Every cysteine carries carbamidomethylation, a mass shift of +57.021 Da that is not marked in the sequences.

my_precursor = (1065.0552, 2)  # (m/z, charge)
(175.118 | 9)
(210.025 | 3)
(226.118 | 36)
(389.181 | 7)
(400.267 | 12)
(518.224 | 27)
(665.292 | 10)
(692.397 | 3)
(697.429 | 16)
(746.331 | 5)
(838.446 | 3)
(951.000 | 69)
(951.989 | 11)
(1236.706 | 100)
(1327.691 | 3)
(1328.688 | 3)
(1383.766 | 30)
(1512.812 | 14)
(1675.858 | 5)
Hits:
* DLPQYEFPEANKPIVAAAR, 0.90
Modified residues: none; Matched intensity: 92%; Backbone bonds with an ion: 7 of 18; Protein: 8-oxo-dGTP diphosphatase (PP_1348, Q88N67); Protein's organism: Pseudomonas putida; Order not shown by the fragments: D1-L2, P3-Q4, P8-K12, P13-A18
Matched peaks:
(175.118 | 9) y1
(210.025 | 3) ?
(226.118 | 36) int PQ
(389.181 | 7) int PQY
(400.267 | 12) ?
(518.224 | 27) int PQYE
(665.292 | 10) int PQYEF
(692.397 | 3) y13(2+)
(697.429 | 16) y7
(746.331 | 5) b6
(838.446 | 3) y15(2+)
(951.000 | 69) y17(2+)
(951.989 | 11) ?
(1236.706 | 100) y12
(1327.691 | 3) ?
(1328.688 | 3) ?
(1383.766 | 30) y13
(1512.812 | 14) y14
(1675.858 | 5) y15

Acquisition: The sample under study is from Pseudomonas putida KT2440. Conditions of this sample: strain: PaW85 (KT2440 isogenic); material: whole cells; genotype: rluA deletion; medium: M9 glucose + casamino acids; time: mid-log phase. Protein digestion was performed with trypsin. Measurements were performed with LTQ Orbitrap XL as the instrument.